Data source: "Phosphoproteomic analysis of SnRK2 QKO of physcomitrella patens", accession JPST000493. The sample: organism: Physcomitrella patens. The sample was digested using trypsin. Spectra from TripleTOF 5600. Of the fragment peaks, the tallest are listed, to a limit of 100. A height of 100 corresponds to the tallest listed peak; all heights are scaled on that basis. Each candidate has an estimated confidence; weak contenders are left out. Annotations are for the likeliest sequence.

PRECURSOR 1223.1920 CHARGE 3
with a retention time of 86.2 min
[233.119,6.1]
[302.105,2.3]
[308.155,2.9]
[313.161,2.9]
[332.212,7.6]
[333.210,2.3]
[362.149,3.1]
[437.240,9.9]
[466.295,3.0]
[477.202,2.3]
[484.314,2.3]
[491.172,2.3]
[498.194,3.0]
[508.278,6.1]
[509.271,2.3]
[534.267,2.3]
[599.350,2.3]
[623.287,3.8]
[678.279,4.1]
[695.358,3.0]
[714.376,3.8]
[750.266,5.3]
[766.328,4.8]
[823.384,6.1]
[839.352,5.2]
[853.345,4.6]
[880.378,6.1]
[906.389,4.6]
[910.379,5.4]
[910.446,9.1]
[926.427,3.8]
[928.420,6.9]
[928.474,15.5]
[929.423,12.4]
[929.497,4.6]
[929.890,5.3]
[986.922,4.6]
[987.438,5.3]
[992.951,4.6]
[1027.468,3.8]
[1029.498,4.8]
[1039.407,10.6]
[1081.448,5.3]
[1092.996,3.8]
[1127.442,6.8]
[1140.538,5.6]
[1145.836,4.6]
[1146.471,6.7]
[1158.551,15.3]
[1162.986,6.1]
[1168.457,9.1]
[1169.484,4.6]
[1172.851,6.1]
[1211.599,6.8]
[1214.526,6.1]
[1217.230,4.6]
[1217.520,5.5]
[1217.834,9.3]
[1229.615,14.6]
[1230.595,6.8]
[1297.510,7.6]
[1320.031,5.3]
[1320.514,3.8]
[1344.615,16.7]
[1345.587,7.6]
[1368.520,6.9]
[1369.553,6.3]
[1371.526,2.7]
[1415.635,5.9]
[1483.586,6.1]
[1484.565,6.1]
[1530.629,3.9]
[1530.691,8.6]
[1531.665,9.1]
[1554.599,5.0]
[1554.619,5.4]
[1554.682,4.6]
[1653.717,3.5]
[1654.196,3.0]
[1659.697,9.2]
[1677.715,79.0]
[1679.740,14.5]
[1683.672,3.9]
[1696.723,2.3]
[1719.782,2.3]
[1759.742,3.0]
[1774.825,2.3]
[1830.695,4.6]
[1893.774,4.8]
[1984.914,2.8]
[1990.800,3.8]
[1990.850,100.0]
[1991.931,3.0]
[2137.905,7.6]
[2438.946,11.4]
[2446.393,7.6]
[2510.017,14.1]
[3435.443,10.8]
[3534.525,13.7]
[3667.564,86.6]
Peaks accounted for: {"y3": 362.149, "y6": 766.328, "y7": 853.345, "y8": 910.379, "y9": 1039.407, "y10": 1168.457, "y11": 1297.510, "y12": 1368.520, "y13": 1483.586, "y14": 1554.619, "y15": 1683.672, "y17": 1893.774, "y18": 1990.850, "y19": 2137.905, "y22": 2438.946, "y23": 2510.017, "y24++": 1320.031, "b5": 484.314, "b6": 599.350, "b7": 714.376, "b9": 928.474, "b10": 1029.498, "b11": 1158.551, "b13": 1344.615, "b14": 1415.635, "b15": 1530.691, "b16": 1677.715, "b19": 1984.914, "b31++": 1653.717, "b32": 3435.443, "b33": 3534.525, "y18-H2O++": 986.922, "b5-H2O": 466.295, "b9-H2O": 910.446, "b11-H2O": 1140.538, "b12-H2O": 1211.599, "b16-H2O": 1659.697, "prec-NH3+++": 1217.520, "prec": 3667.564, "internal-PPLE": 437.240, "internal-PPLEA": 508.278}
Peptide call: LGLSIDDDVTEADADM(+15.99)PPLEADAEEEGSKM(+15.99)EEVD (high)
Theoretical neutral mass: 3666.5448 Da
Error: +2.6 ppm
Share of listed intensity explained: 64%
Cleavages seen: 25 of 33
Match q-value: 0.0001
Residues the ladder does not order: L1-I5, D8-V9, P18-L19, K29-E31